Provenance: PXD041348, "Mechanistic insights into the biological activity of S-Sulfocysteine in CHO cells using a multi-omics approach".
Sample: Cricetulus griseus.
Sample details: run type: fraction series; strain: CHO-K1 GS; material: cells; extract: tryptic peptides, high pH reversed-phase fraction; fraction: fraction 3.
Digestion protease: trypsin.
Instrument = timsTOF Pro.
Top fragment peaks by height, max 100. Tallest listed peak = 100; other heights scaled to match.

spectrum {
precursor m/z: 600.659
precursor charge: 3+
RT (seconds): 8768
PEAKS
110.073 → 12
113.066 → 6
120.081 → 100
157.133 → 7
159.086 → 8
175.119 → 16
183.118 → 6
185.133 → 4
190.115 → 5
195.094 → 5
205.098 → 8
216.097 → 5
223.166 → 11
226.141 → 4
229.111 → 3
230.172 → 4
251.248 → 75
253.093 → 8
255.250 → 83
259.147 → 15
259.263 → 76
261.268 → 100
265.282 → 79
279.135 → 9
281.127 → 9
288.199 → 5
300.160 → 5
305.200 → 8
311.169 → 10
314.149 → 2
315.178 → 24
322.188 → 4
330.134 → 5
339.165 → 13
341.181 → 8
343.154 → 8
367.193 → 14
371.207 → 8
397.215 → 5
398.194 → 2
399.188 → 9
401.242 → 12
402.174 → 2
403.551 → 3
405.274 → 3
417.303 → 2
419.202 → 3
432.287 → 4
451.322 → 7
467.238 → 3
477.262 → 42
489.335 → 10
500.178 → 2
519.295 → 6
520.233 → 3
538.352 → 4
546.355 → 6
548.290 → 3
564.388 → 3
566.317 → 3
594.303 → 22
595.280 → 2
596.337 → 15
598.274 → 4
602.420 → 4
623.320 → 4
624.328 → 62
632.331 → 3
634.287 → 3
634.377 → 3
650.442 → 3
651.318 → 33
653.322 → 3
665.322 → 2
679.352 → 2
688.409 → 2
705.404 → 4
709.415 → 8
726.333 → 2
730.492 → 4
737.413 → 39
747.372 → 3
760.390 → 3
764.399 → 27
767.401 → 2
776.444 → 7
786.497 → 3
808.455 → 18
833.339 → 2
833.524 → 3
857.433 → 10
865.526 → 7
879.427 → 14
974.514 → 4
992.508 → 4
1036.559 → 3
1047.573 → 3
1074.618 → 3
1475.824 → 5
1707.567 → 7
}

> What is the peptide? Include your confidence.
(+304.21)-GDFLALDLGGTNFR, 0.99

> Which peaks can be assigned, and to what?
| m/z | ion |
|---|---|
| 120.081 | imm. F |
| 175.119 | y(1) |
| 216.097 | internal GGT |
| 322.188 | y(2) |
| 419.202 | y(3)-17 |
| 477.262 | b(2) |
| 594.303 | y(5) |
| 596.337 | a(3) |
| 624.328 | b(3) |
| 634.287 | y(6)-17 |
| 651.318 | y(6) |
| 709.415 | a(4) |
| 737.413 | b(4) |
| 747.372 | y(7)-17 |
| 764.399 | y(7) |
| 808.455 | b(5) |
| 879.427 | y(8) |
| 974.514 | y(9)-18 |
| 992.508 | y(9) |
| 1036.559 | b(7) |

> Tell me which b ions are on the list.
b2, b3, b4, b5 and b7.

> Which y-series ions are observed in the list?
y1, y2, y5, y6, y7, y8 and y9.

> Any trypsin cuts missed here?
None present.

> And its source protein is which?
hexokinase (H671_3g9060, A0A061IEL2), residues 561 to 574 (not unique: other genes encoding it, 7).